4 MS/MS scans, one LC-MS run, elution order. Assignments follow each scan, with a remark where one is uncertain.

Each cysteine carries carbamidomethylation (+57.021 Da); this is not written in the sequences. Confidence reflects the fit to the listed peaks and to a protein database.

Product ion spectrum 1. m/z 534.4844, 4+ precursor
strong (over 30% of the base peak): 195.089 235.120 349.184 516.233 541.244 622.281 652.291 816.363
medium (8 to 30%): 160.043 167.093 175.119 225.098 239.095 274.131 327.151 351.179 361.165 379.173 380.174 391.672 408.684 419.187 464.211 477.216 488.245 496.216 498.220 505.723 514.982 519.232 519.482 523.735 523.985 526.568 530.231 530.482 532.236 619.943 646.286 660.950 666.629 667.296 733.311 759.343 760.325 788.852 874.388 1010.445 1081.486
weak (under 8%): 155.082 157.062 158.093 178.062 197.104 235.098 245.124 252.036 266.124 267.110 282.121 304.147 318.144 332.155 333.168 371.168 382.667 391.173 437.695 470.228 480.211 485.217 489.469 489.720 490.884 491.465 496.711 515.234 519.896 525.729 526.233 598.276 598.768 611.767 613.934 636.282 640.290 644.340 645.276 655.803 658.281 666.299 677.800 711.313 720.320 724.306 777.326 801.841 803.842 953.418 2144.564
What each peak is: {"175.119": "y1", "349.184": "y3", "464.211": "y4", "622.281": "y6", "759.343": "y7", "380.174": "y7(2+)", "816.363": "y8", "408.684": "y8(2+)", "953.418": "y9", "477.216": "y9(2+)", "1010.445": "y10", "505.723": "y10(2+)", "1081.486": "y11", "541.244": "y11(2+)", "361.165": "y11(3+)", "666.299": "y19(3+)", "235.120": "b2", "379.173": "b4", "516.233": "b5", "327.151": "b6(2+)", "391.672": "b7(2+)", "158.093": "y1-17", "245.124": "y2-17", "332.155": "y3-17", "371.168": "y7-18(2+)", "532.236": "y11-18(2+)", "274.131": "b3-18", "498.220": "b5-18", "318.144": "b6-18(2+)", "382.667": "b7-18(2+)", "351.179": "a4", "155.082": "int. PG", "167.093": "int. GH-28", "195.089": "int. GH", "197.104": "int. SH-28", "225.098": "int. SH", "266.124": "int. AGH", "267.110": "int. HE", "282.121": "int. GSH", "645.276": "int. PGSHHE", "646.286": "int. PGSHHE M+1", "666.629": "y19(3+) M+1"}
Shortlist:
#1 HPGSHHEDRAGHGHSADSSR via the M+1 peak [0.90]
PTMs: none; Calculated mass: 2132.9233 Da; Backbone bonds with an ion: 15 of 19; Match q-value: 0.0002; Protein: Filaggrin (FLG, P20930)

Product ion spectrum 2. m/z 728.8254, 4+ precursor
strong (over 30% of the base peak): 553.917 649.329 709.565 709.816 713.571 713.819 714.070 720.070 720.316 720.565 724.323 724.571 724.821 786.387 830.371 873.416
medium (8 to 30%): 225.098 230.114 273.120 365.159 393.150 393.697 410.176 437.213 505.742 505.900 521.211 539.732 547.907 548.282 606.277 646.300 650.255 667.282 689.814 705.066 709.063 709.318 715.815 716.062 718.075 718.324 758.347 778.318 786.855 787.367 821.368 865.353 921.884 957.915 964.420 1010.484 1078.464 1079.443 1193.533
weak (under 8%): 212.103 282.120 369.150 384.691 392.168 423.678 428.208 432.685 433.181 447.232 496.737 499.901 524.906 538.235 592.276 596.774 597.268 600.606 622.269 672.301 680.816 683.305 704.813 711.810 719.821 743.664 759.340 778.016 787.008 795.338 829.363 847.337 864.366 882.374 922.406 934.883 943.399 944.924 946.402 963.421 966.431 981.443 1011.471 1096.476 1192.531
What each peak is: {"447.232": "y4", "548.282": "y5", "649.329": "y6", "786.387": "y7", "393.697": "y7(2+)", "873.416": "y8", "437.213": "y8(2+)", "1010.484": "y9", "505.742": "y9(2+)", "646.300": "y12(2+)", "689.814": "y13(2+)", "758.347": "y14(2+)", "505.900": "y14(3+)", "786.855": "y15(2+)", "524.906": "y15(3+)", "830.371": "y16(2+)", "553.917": "y16(3+)", "606.277": "y17(3+)", "966.431": "y18(2+)", "273.120": "b3", "410.176": "b4", "538.235": "b5", "667.282": "b6", "795.338": "b7", "882.374": "b8", "981.443": "b9", "1096.476": "b10", "384.691": "y7-18(2+)", "428.208": "y8-18(2+)", "496.737": "y9-18(2+)", "680.816": "y13-18(2+)", "821.368": "y16-18(2+)", "957.915": "y18-17(2+)", "392.168": "b4-18", "393.150": "b4-17", "521.211": "b5-17", "650.255": "b6-17", "778.318": "b7-17", "864.366": "b8-18", "865.353": "b8-17", "432.685": "b8-18(2+)", "433.181": "b8-17(2+)", "963.421": "b9-18", "964.420": "b9-17", "1078.464": "b10-18", "1079.443": "b10-17", "539.732": "b10-18(2+)", "943.399": "b18-17(2+)", "724.323": "prec-18(4+)", "724.571": "prec-17(4+)", "225.098": "int. SH", "282.120": "int. GSH", "369.150": "int. SGHS", "724.821": "prec-17(4+) M+1"}
Shortlist:
#1 QGSHQEQSVDR[Deamidated]SGHSGSHHSHTTSQGR [0.90]
PTMs: citrullination on R11; Calculated mass: 2911.2690 Da; Backbone bonds with an ion: 19 of 26; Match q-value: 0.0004; Protein: Filaggrin (FLG, P20930)

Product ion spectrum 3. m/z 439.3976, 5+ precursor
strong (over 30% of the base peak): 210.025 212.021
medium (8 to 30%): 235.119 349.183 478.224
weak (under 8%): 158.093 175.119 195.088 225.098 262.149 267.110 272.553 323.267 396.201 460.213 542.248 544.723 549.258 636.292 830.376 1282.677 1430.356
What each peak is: {"175.119": "y1", "262.149": "y2", "349.183": "y3", "478.224": "y4", "549.258": "y5", "636.292": "y6", "830.376": "y8", "235.119": "b2", "158.093": "y1-17", "460.213": "y4-18", "542.248": "b5-18"}
Shortlist:
#1 HPTSHHEDRAGHGHSAESSR via the M+1 peak [0.90]
PTMs: none; Calculated mass: 2190.9652 Da; Backbone bonds with an ion: 8 of 19; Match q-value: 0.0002; Protein: Filaggrin (FLG, P20930)

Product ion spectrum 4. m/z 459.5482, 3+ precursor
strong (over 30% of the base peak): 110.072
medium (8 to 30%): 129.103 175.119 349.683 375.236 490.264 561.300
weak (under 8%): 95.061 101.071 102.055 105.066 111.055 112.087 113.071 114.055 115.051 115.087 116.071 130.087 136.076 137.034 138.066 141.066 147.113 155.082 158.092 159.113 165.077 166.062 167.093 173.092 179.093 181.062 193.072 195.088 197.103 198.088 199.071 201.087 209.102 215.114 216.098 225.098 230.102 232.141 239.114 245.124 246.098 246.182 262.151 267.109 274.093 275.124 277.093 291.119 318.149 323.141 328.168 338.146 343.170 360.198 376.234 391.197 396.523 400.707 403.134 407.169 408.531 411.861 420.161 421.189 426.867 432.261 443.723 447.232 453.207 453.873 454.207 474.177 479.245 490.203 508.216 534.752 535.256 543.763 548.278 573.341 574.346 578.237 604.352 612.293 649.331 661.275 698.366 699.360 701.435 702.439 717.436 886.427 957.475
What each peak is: {"175.119": "y1", "262.151": "y2", "375.236": "y3", "490.264": "y4", "561.300": "y5", "698.366": "y6", "349.683": "y6(2+)", "886.427": "y8", "443.723": "y8(2+)", "957.475": "y9", "479.245": "y9(2+)", "543.763": "y10(2+)", "612.293": "y11(2+)", "408.531": "y11(3+)", "291.119": "b2", "420.161": "b3", "578.237": "b5", "158.092": "y1-17", "245.124": "y2-17", "391.197": "y7-18(2+)", "534.752": "y10-18(2+)", "535.256": "y10-17(2+)", "661.275": "b6-18", "453.873": "prec-17(3+)", "173.092": "int. EA-28", "201.087": "int. EA", "209.102": "int. HA", "239.114": "int. TH", "267.109": "int. HE", "338.146": "int. HEA", "102.055": "immonium E", "110.072": "immonium H", "112.087": "immonium R-17", "454.207": "prec-17(3+) M+1"}
Shortlist:
#1 H[Oxidation]HEASTHADISR [0.60]
#2 HH[Oxidation]EASTHADISR [0.15]
Same sequence; the site is what is uncertain.

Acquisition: Organism of origin: Homo sapiens. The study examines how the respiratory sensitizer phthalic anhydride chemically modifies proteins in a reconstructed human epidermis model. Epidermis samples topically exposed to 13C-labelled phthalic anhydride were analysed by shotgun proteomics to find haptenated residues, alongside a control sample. Proteins precipitated with ammonium acetate in methanol, reduced with DTT, alkylated with iodoacetamide, trypsin digested; C18 nanoLC (160 min gradient), Orbitrap with HCD fragmentation, data-dependent MS/MS. Conditions of this sample: material: reconstructed human epidermis; treatment: phthalic anhydride (13C). Protein cleavage by trypsin. Instrument = Q Exactive HF.